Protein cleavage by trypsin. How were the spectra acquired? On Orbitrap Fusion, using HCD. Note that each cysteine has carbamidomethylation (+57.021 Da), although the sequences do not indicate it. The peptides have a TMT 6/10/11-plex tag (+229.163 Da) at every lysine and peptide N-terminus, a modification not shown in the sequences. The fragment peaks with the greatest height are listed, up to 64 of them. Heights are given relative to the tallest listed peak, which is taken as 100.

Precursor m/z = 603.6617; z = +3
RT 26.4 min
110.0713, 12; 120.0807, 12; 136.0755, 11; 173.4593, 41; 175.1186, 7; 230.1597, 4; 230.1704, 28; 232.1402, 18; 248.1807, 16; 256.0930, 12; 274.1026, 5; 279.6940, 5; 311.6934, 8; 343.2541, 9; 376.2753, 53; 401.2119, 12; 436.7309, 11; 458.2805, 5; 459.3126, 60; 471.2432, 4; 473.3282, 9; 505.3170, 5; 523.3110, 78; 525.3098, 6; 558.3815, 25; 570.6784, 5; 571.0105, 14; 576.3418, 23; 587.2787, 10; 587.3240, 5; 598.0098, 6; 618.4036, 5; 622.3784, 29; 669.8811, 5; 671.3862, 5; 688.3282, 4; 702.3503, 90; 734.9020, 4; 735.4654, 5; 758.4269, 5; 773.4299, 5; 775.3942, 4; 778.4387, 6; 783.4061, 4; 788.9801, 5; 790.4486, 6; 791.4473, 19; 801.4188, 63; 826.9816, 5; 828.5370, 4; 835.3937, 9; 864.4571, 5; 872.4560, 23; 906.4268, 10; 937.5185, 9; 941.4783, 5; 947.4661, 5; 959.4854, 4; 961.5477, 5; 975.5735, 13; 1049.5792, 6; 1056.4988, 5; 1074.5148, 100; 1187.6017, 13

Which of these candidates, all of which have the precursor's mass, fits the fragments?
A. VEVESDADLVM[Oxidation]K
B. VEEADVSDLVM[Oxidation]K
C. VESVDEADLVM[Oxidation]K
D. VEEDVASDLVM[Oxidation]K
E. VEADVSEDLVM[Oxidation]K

VEEDVASDLVM[Oxidation]K, listed as D. Matched b and y ions: 10 for A, 12 for B, 9 for C, 14 for D and 9 for E.

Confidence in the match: firm, 99%
Peak assignments: tag ion (230.1704) | internal ASD-18 (256.0930) | internal ASD (274.1026) | y3-64(2+) (279.6940) | y3(2+) (311.6934) | y1 (376.2753) | b2 (458.2805) | y2-64 (459.3126) | y2 (523.3110) | y3-64 (558.3815) | b3 (587.3240) | y3 (622.3784) | b4 (702.3503) | y4 (735.4654) | b5-18 (783.4061) | b5 (801.4188) | b6 (872.4560) | y6 (937.5185) | b7-18 (941.4783) | b7 (959.4854) | b8-18 (1056.4988) | b8 (1074.5148) | b9 (1187.6017)